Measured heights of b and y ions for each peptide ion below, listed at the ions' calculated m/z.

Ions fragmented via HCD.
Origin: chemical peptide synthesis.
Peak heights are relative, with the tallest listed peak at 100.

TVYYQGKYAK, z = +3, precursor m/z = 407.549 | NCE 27
147.113; 28 [y1]
201.123; 23 [b2]
381.213; 11 [y3]
429.229; 25 [y7++]
510.761; 100 [y8++]
537.766; 19 [b9++]
560.295; 23 [y9++]
566.330; 27 [y5]
694.388; 46 [y6]
857.452; 29 [y7]

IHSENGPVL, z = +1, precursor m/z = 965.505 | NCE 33
251.150; 100 [b2]
328.223; 29 [y3]
338.182; 40 [b3]
385.245; 15 [y4]
467.225; 21 [b4]
499.287; 10 [y5]
581.268; 38 [b5]
628.330; 7 [y6]
638.289; 48 [b6]
715.362; 14 [y7]
735.342; 13 [b7]
834.410; 45 [b8]
852.421; 38 [y8]

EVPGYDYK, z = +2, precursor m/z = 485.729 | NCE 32
147.113; 11 [y1]
229.118; 15 [b2]
310.176; 68 [y2]
371.674; 94 [y6++]
425.203; 10 [y3]
588.266; 19 [y4]
645.288; 38 [y5]
742.341; 100 [y6]

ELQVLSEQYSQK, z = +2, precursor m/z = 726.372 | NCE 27
147.113; 6 [y1]
243.134; 11 [b2]
275.171; 5 [y2]
362.203; 24 [y3]
371.193; 62 [b3]
470.261; 31 [b4]
491.746; 4 [y8++]
525.267; 17 [y4]
541.280; 1 [y9++]
583.345; 10 [b5]
605.309; 7 [y10++]
653.325; 14 [y5]
661.851; 1 [y11++]
670.377; 2 [b6]
782.368; 20 [y6]
799.420; 1 [b7]
869.400; 100 [y7]
927.478; 1 [b8]
982.484; 89 [y8]
1081.552; 45 [y9]
1090.542; 1 [b9]
1177.573; 1 [b10]
1209.611; 10 [y10]
1305.632; 1 [b11]
1322.695; 1 [y11]

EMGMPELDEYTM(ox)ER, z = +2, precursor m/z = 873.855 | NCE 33
175.119; 14 [y1]
261.090; 13 [b2]
304.162; 5 [y2]
318.112; 100 [b3]
449.152; 4 [b4]
451.197; 5 [y3]
552.245; 10 [y4]
649.782; 43 [y10++]
715.302; 19 [y11++]
715.308; 19 [y5]
844.351; 24 [y6]
959.378; 32 [y7]
1072.462; 34 [y8]
1201.504; 15 [y9]
1298.557; 95 [y10]
1486.619; 7 [y12]